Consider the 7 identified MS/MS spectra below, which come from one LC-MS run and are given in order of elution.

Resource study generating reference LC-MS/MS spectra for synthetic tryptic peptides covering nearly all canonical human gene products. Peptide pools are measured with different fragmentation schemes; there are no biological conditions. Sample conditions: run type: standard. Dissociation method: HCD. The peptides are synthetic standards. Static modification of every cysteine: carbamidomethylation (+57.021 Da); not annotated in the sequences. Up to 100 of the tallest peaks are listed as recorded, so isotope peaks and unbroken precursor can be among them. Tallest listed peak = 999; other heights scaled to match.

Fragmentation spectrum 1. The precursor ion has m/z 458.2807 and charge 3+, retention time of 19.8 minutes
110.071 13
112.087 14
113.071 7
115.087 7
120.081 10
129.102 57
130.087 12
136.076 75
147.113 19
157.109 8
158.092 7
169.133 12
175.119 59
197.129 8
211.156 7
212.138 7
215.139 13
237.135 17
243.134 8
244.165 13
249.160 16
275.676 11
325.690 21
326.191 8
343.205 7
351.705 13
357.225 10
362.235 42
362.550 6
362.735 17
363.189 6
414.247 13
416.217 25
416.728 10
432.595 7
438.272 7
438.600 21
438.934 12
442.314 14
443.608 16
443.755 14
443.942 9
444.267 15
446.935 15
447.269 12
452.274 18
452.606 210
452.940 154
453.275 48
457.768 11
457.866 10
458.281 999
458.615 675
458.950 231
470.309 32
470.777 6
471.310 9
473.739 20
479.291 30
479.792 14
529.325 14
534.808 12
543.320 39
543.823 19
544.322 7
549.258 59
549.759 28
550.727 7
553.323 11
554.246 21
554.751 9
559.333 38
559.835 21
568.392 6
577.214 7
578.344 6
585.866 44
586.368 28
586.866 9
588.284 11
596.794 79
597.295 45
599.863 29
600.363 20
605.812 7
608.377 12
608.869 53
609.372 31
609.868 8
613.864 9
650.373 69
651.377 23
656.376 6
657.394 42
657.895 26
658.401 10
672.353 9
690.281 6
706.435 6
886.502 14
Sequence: RVTIPRPHQIR
Probability: 99%
Modified residues: none; Precursor mass error: -0.6 ppm; Cleavages seen: 9 of 10; Precursor neutral mass: 1371.820 Da
Annotation: imm H = 110.071, imm R-NH3 = 112.087, b2-NH3 2+ = 120.081, y1-H2O = 157.109, y1-NH3 = 158.092, y1 = 175.119, internal TI-H2O = 197.129, internal TI = 215.139, y5 2+ = 325.690, y5 2+ M+1 = 326.191, b3 = 357.225, b6 2+ = 362.235, b6 2+ M+1 = 362.735, a4 = 442.314, y7-NH3 2+ = 443.755, precursor-NH3 3+ = 452.606, precursor-NH3 3+ M+1 = 452.940, precursor-NH3 3+ M+2 = 453.275, precursor 3+ = 458.281, precursor 3+ M+1 = 458.615, precursor 3+ M+2 = 458.950, b4 = 470.309, b8-NH3 2+ = 470.777, b4 M+1 = 471.310, b8 2+ = 479.291, b8 2+ M+1 = 479.792, b9-NH3 2+ = 534.808, b9 2+ = 543.320, b9 2+ M+1 = 543.823, b9 2+ M+2 = 544.322, y4 = 553.323, y9 2+ = 559.333, y9 2+ M+1 = 559.835, b10 2+ = 599.863, b10 2+ M+1 = 600.363, y10 2+ = 608.869, y10 2+ M+1 = 609.372, y10 2+ M+2 = 609.868, y5 = 650.373, y5 M+1 = 651.377, b6-NH3 = 706.435, y7-NH3 = 886.502

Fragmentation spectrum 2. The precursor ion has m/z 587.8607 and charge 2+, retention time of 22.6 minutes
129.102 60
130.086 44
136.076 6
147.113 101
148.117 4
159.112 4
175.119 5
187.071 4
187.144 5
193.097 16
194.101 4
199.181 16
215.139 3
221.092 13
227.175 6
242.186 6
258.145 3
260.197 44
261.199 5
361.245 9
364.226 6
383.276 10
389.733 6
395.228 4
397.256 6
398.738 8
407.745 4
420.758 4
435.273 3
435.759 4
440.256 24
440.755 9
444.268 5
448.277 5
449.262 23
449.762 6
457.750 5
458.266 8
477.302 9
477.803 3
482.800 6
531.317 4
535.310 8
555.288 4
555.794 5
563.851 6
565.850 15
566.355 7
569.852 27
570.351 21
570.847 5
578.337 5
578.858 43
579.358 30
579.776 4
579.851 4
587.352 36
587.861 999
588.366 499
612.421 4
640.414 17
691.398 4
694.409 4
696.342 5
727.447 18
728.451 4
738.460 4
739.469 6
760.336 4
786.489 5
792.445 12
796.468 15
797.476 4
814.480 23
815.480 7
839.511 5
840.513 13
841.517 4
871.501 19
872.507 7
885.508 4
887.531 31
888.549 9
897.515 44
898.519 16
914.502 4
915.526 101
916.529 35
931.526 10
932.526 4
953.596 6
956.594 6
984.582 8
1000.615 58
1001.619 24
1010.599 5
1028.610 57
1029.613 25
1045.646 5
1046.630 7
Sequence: LIRTGVSSTIK
Probability: 99%
Modified residues: none; Precursor mass error: -1.1 ppm; Cleavages seen: 9 of 10; Precursor neutral mass: 1173.707 Da
Annotation: y1-H2O = 129.102, y1-NH3 = 130.086, y1 = 147.113, y1 M+1 = 148.117, internal TI-CO = 187.144, a2 = 199.181, internal TI = 215.139, b2 = 227.175, y2-H2O = 242.186, internal TGV = 258.145, y2 = 260.197, y2 M+1 = 261.199, y3 = 361.245, b7 2+ = 364.226, b3 = 383.276, b8-H2O 2+ = 398.738, b8 2+ = 407.745, y4 = 448.277, b9-H2O 2+ = 449.262, b9-H2O 2+ M+1 = 449.762, b9 2+ = 458.266, y10 2+ = 531.317, y5 = 535.310, precursor-H2O 2+ = 578.858, precursor-H2O 2+ M+1 = 579.358, precursor 2+ = 587.861, precursor 2+ M+1 = 588.366, a6 = 612.421, b6 = 640.414, y7 = 691.398, b7 = 727.447, b7 M+1 = 728.451, a8 = 786.489, y8 = 792.445, b8-H2O = 796.468, b8-H2O M+1 = 797.476, b8 = 814.480, b8 M+1 = 815.480, a9 = 887.531, b9-H2O = 897.515, b9-H2O M+1 = 898.519, b9 = 915.526, b9 M+1 = 916.529, y9-NH3 = 931.526, y9-NH3 M+1 = 932.526, a10 = 1000.615, a10 M+1 = 1001.619, b10-H2O = 1010.599, b10 = 1028.610, b10 M+1 = 1029.613

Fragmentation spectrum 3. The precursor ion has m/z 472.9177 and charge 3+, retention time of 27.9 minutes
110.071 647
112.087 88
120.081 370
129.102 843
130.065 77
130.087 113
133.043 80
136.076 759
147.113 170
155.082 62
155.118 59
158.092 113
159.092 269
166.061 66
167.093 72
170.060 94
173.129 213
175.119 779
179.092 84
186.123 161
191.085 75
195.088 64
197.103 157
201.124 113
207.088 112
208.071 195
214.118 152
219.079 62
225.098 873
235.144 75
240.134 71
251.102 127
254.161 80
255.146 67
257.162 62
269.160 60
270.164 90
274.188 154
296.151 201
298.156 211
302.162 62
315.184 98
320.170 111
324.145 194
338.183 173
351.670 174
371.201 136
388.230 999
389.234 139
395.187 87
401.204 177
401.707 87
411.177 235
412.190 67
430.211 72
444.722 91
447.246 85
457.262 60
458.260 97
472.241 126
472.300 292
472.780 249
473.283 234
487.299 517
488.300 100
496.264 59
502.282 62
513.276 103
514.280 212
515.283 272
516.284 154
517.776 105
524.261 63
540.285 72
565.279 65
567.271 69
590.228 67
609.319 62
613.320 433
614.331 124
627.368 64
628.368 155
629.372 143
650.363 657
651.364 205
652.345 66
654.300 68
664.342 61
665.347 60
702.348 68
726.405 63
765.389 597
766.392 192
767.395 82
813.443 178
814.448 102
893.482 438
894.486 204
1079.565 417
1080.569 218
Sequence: ISHWKDYVNVR
Probability: 99%
Modified residues: none; Precursor mass error: +0.2 ppm; Cleavages seen: 9 of 10; Precursor neutral mass: 1415.731 Da
Annotation: imm H = 110.071, imm R-NH3 = 112.087, imm Y = 136.076, y1-NH3 = 158.092, imm W = 159.092, a2 = 173.129, y1 = 175.119, internal VN-CO = 186.123, internal SH-CO = 197.103, b2 = 201.124, internal SH-H2O = 207.088, internal VN = 214.118, internal SH = 225.098, y2-NH3 = 257.162, y2 = 274.188, internal HW-CO = 296.151, internal WK = 315.184, b3-H2O = 320.170, internal HW = 324.145, b3 = 338.183, y3-NH3 = 371.201, y3 = 388.230, y3 M+1 = 389.234, internal SHW = 411.177, internal WKD = 430.211, y7 2+ = 447.246, y4 = 487.299, y4 M+1 = 488.300, a4 = 496.264, b4 = 524.261, y8 2+ = 540.285, internal HWKD = 567.271, y5 = 650.363, y5 M+1 = 651.364, y6 = 765.389, y6 M+1 = 766.392, y6 M+2 = 767.395, y7 = 893.482, y7 M+1 = 894.486, y8 = 1079.565, y8 M+1 = 1080.569

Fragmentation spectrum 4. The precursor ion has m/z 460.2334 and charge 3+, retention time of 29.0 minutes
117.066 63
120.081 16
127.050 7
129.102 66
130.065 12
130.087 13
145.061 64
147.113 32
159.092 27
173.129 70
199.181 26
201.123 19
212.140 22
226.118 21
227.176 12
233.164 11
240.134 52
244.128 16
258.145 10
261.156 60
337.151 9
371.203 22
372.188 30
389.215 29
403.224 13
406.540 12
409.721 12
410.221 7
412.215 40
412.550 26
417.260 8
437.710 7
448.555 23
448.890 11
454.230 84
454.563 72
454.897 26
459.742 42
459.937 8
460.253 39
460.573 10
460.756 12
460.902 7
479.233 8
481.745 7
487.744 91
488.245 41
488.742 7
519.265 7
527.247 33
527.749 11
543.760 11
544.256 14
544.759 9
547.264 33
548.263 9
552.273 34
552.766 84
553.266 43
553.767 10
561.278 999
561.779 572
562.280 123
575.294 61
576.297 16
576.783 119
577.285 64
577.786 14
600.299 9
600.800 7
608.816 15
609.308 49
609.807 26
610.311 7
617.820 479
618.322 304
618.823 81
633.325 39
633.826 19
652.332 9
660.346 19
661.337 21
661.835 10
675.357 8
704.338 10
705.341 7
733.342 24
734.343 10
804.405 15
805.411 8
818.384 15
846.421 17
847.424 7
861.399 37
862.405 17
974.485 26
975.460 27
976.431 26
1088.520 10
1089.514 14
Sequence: GSIFRNEWQNK
Probability: 99%
Modified residues: none; Precursor mass error: -0.4 ppm; Cleavages seen: 10 of 10; Precursor neutral mass: 1377.678 Da
Annotation: a2 = 117.066, imm F = 120.081, b2-H2O = 127.050, y1-H2O = 129.102, y1-NH3 = 130.087, b2 = 145.061, y1 = 147.113, imm W = 159.092, internal SI-CO = 173.129, internal SI = 201.123, b3-H2O = 240.134, y2-NH3 = 244.128, b3 = 258.145, y2 = 261.156, y3-H2O = 371.203, y3-NH3 = 372.188, y3 = 389.215, y9 3+ = 412.215, y9 3+ M+1 = 412.550, internal IFR = 417.260, precursor-H2O 3+ = 454.230, precursor-H2O 3+ M+1 = 454.563, precursor-H2O 3+ M+2 = 454.897, y7-NH3 2+ = 479.233, y7 2+ = 487.744, y7 2+ M+1 = 488.245, y7 2+ M+2 = 488.742, internal FRNE = 547.264, internal FRNE M+1 = 548.263, y8-H2O 2+ = 552.273, y8-NH3 2+ = 552.766, y8-NH3 2+ M+1 = 553.266, y8-NH3 2+ M+2 = 553.767, y8 2+ = 561.278, y8 2+ M+1 = 561.779, y8 2+ M+2 = 562.280, y4 = 575.294, y4 M+1 = 576.297, y9-H2O 2+ = 608.816, y9-NH3 2+ = 609.308, y9-NH3 2+ M+1 = 609.807, y9-NH3 2+ M+2 = 610.311, y9 2+ = 617.820, y9 2+ M+1 = 618.322, y9 2+ M+2 = 618.823, y10-H2O 2+ = 652.332, y10 2+ = 661.337, y10 2+ M+1 = 661.835, b6 = 675.357, y5 = 704.338, y5 M+1 = 705.341, b7 = 804.405, b7 M+1 = 805.411, y6 = 818.384, y7 = 974.485

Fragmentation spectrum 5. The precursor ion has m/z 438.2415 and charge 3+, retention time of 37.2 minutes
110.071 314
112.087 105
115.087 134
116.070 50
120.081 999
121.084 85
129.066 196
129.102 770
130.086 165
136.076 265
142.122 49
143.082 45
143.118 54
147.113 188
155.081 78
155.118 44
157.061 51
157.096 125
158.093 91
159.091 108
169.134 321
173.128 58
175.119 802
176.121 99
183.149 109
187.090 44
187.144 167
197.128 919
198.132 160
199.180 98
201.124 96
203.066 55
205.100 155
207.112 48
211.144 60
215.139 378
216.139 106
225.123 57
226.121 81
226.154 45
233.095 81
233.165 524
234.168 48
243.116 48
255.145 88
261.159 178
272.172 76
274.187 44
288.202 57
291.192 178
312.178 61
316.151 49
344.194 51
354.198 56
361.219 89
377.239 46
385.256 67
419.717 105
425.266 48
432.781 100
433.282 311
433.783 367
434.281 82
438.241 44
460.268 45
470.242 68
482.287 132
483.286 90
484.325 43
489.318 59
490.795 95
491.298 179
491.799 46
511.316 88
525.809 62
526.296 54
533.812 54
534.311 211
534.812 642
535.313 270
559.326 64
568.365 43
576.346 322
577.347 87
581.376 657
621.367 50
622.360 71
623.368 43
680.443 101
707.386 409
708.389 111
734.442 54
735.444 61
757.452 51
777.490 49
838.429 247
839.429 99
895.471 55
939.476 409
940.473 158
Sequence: IFITMMSKSVR
Probability: 99%
Modified residues: none; Precursor mass error: -1.2 ppm; Cleavages seen: 9 of 10; Precursor neutral mass: 1311.703 Da
Annotation: imm R-NH3 = 112.087, imm F = 120.081, imm F M+1 = 121.084, y1-NH3 = 158.093, y1 = 175.119, y1 M+1 = 176.121, a2 = 233.165, a2 M+1 = 234.168, b2 = 261.159, y2 = 274.187, y3-NH3 = 344.194, y6 2+ = 354.198, y3 = 361.219, y7 2+ = 419.717, precursor 3+ = 438.241, y8 2+ = 470.242, y4 = 489.318, y5-NH3 = 559.326, y5 = 576.346, y5 M+1 = 577.347, y6 = 707.386, y6 M+1 = 708.389, y7 = 838.429, y7 M+1 = 839.429, y8 = 939.476, y8 M+1 = 940.473

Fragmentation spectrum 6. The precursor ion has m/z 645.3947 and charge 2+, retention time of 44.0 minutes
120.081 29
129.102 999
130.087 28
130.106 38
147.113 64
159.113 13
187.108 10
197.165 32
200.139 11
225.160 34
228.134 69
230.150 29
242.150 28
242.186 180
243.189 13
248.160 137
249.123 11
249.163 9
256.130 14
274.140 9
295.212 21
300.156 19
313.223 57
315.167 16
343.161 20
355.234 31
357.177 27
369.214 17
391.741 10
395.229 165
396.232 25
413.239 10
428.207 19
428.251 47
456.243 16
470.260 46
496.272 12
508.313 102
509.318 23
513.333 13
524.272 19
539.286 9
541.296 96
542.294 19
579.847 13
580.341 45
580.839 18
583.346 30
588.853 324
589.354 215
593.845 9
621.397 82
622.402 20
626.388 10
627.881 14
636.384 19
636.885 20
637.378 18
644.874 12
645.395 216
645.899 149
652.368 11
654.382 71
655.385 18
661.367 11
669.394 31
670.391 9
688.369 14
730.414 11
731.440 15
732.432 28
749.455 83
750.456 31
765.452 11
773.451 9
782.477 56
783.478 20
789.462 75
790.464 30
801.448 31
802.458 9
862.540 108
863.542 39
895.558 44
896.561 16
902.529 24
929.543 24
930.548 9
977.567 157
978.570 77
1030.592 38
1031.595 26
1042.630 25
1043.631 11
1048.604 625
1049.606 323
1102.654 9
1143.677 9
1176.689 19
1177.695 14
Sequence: LKADIQLLFTK
Probability: 99%
Modified residues: none; Precursor mass error: -0.5 ppm; Cleavages seen: 10 of 10; Precursor neutral mass: 1288.775 Da
Annotation: imm F = 120.081, y1-H2O = 129.102, y1-NH3 = 130.087, y1-H2O M+1 = 130.106, y1 = 147.113, internal KA = 200.139, b2-NH3 = 225.160, y2-H2O = 230.150, internal IQ = 242.150, b2 = 242.186, b2 M+1 = 243.189, y2 = 248.160, internal FT = 249.123, y2 M+1 = 249.163, b3-H2O = 295.212, internal ADI = 300.156, b3 = 313.223, internal KAD = 315.167, internal IQL = 355.234, internal DIQ = 357.177, b7 2+ = 391.741, y3 = 395.229, y3 M+1 = 396.232, b4 = 428.251, internal DIQL = 470.260, y4 = 508.313, y4 M+1 = 509.318, y10-H2O 2+ = 579.847, y10-NH3 2+ = 580.341, y10-NH3 2+ M+1 = 580.839, y10 2+ = 588.853, y10 2+ M+1 = 589.354, y5 = 621.397, y5 M+1 = 622.402, precursor-H2O 2+ = 636.384, precursor-NH3 2+ = 636.885, precursor 2+ = 645.395, precursor 2+ M+1 = 645.899, b6-NH3 = 652.368, b6 = 669.394, y6-H2O = 731.440, y6-NH3 = 732.432, y6 = 749.455, y6 M+1 = 750.456, b7-NH3 = 765.452, b7 = 782.477, b7 M+1 = 783.478, y7 = 862.540, y7 M+1 = 863.542, b8 = 895.558, b8 M+1 = 896.561, y8 = 977.567, y8 M+1 = 978.570, y9-H2O = 1030.592, y9-H2O M+1 = 1031.595, b9 = 1042.630, b9 M+1 = 1043.631, y9 = 1048.604, y9 M+1 = 1049.606, b10 = 1143.677, y10 = 1176.689, y10 M+1 = 1177.695

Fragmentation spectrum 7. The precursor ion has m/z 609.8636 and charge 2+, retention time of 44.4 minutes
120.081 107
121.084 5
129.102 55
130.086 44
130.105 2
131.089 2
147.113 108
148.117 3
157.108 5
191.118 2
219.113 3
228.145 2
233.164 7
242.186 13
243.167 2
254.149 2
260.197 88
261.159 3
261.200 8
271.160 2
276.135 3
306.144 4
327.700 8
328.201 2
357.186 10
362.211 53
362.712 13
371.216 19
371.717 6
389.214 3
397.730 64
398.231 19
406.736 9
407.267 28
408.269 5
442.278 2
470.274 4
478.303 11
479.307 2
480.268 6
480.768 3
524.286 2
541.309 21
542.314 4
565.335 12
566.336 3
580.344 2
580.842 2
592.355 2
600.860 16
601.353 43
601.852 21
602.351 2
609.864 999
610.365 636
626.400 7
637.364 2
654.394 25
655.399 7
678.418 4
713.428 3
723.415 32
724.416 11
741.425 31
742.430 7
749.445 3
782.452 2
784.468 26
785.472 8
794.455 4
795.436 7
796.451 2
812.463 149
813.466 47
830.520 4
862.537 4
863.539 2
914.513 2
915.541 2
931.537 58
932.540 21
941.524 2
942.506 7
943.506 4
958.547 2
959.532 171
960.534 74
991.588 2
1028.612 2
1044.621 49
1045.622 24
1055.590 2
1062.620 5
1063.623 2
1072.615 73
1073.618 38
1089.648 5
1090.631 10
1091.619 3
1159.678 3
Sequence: RAELALSAFLK
Probability: 99%
Modified residues: none; Precursor mass error: -0.5 ppm; Cleavages seen: 10 of 10; Precursor neutral mass: 1217.713 Da
Annotation: imm F = 120.081, imm F M+1 = 121.084, y1-H2O = 129.102, y1-NH3 = 130.086, y1-H2O M+1 = 130.105, y1-NH3 M+1 = 131.089, y1 = 147.113, y1 M+1 = 148.117, internal AF-CO = 191.118, internal AF = 219.113, b2 = 228.145, internal FL-CO = 233.164, y2-H2O = 242.186, y2-NH3 = 243.167, y2 = 260.197, internal FL = 261.159, y2 M+1 = 261.200, b5 2+ = 271.160, internal SAF = 306.144, b6 2+ = 327.700, b6 2+ M+1 = 328.201, b3 = 357.186, b7-H2O 2+ = 362.211, b7-H2O 2+ M+1 = 362.712, b7 2+ = 371.216, b7 2+ M+1 = 371.717, b8-H2O 2+ = 397.730, b8-H2O 2+ M+1 = 398.231, b8 2+ = 406.736, y3 = 407.267, y3 M+1 = 408.269, a4 = 442.278, b4 = 470.274, y4 = 478.303, y4 M+1 = 479.307, b9 2+ = 480.268, b9 2+ M+1 = 480.768, b5-NH3 = 524.286, b5 = 541.309, b5 M+1 = 542.314, y5 = 565.335, y5 M+1 = 566.336, precursor-H2O 2+ = 600.860, precursor-NH3 2+ = 601.353, precursor-NH3 2+ M+1 = 601.852, precursor-NH3 2+ M+2 = 602.351, precursor 2+ = 609.864, precursor 2+ M+1 = 610.365, a6 = 626.400, b6-NH3 = 637.364, b6 = 654.394, b6 M+1 = 655.399, y6 = 678.418, a7 = 713.428, b7-H2O = 723.415, b7-H2O M+1 = 724.416, b7 = 741.425, b7 M+1 = 742.430, a8 = 784.468, a8 M+1 = 785.472, b8-H2O = 794.455, b8-NH3 = 795.436, b8 = 812.463, b8 M+1 = 813.466, y8 = 862.537, y8 M+1 = 863.539, a9 = 931.537, a9 M+1 = 932.540, b9-H2O = 941.524, b9-NH3 = 942.506, b9-NH3 M+1 = 943.506, b9 = 959.532, b9 M+1 = 960.534, y9 = 991.588, a10 = 1044.621, a10 M+1 = 1045.622, b10-NH3 = 1055.590, y10 = 1062.620, y10 M+1 = 1063.623, b10 = 1072.615, b10 M+1 = 1073.618